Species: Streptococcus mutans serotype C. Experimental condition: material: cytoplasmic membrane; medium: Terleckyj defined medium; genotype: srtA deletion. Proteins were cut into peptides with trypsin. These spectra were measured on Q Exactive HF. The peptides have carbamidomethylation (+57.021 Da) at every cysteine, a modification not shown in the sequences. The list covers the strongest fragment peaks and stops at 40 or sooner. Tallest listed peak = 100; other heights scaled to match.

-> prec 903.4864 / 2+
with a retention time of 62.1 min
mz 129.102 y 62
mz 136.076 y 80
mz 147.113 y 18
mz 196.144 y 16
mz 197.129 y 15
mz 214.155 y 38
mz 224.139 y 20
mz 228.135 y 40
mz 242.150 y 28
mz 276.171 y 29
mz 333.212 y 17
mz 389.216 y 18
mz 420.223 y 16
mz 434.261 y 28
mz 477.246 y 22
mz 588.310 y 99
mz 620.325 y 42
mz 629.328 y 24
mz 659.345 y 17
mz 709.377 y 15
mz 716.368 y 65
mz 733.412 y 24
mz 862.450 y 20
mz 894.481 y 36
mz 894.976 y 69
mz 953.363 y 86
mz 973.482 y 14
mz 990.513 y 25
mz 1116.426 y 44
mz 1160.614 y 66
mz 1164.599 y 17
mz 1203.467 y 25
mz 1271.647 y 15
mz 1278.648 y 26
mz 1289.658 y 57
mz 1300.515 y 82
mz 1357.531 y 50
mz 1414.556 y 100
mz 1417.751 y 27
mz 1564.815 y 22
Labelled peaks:
  147.113 y1
  333.212 y3
  434.261 y4
  620.325 y6
  733.412 y7
  862.450 y8
  990.513 y9
  1160.614 y11
  1289.658 y12
  1417.751 y13
  709.377 y13^2+
  1564.815 y14
  242.150 b2
  389.216 b3
  129.102 y1-H2O
  973.482 y9-NH3
  1271.647 y12-H2O
  224.139 b2-H2O
  629.328 b5-NH3
  214.155 a2
  894.481 parent-H2O^2+
  894.976 parent-NH3^2+
  276.171 FK internal
Proposed peptides: {"QLFKEGLQEIGETSVK": "almost certain, 99%"}
Mods: none; Molecular formula: C80H132N20O27; Matched intensity: 47%; Bonds covered: 11 of 15; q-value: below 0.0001; Protein: Peptide ABC transporter substrate-binding protein (IGS65_006550, A0AAX1K1D8); Location: 375-390; Species: Streptococcus mutans; Stretches of unproven order: Q1-L2, G6-L7, G11-E12, S14-V15